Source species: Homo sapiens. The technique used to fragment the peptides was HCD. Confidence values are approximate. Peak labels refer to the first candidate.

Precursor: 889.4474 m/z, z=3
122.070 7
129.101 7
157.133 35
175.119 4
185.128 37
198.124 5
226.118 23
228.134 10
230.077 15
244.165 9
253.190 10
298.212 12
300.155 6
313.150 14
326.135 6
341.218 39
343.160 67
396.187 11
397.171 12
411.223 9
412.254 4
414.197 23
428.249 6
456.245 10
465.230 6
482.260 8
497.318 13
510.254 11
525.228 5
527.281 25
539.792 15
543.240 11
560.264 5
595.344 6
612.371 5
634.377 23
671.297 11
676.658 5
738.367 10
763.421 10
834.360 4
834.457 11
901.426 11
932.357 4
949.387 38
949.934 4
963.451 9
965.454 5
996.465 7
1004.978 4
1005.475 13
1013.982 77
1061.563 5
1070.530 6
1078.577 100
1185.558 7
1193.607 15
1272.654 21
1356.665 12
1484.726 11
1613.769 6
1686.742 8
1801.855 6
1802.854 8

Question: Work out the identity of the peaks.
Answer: 244.17 is y2 +PK; 341.22 is y3 +P; 497.32 is y4 +R; 634.38 is y5 +H; 763.42 is y6 +E; 834.46 is y7 +A; 1078.58 is y9 +PF; 539.79 is y9^2+; 1193.61 is y10 +D; 1356.67 is y11 +Y; 1484.73 is y12 +Q; 1613.77 is y13 +E; 1801.86 is y15 +ST; 901.43 is y15^2+; 965.45 is y16^2+ +Q; 1013.98 is y17^2+ +P; 1070.53 is y18^2+ +I; 185.13 is b2 +AL; 298.21 is b3 +L; 412.25 is b4 +N; 527.28 is b5 +D; 129.10 is y1-H2O; 482.26 is y8-H2O^2+; 1004.98 is y17-H2O^2+; 1005.48 is y17-NH3^2+; 510.25 is b5-NH3; 157.13 is a2; 198.12 is int PQ-CO; 226.12 is int PQ; 228.13 is int LN; 230.08 is int ND; 313.15 is int PQS; 343.16 is int LND; 414.20 is int PQST; 456.25 is int LLND; 543.24 is int PQSTE; 671.30 is int PQSTEQ; 738.37 is int PFAEHR; 1802.85 is y15 13C

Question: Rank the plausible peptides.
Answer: {"ALLNDIPQSTEQYDPFAEHRPPK": "very high, 99%"}

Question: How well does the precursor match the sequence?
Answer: The calculated m/z equals 889.4452; accordingly, the error equals +2.5 ppm.